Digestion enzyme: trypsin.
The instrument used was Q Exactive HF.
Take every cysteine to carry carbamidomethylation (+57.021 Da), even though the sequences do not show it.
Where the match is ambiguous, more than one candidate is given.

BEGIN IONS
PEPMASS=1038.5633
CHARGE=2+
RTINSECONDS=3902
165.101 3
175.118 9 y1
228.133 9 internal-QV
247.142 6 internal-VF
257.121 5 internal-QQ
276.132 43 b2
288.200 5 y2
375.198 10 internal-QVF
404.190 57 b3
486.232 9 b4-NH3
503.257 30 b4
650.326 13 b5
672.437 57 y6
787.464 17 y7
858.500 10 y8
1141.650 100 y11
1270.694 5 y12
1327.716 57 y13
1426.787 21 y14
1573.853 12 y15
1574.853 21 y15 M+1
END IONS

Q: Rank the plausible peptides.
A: FQQVFVGEPSVADTVAILR (confidence 0.99)

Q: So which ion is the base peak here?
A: m/z 1141.650: y11, the last 11 residues (PSVADTVAILR), charge 1+.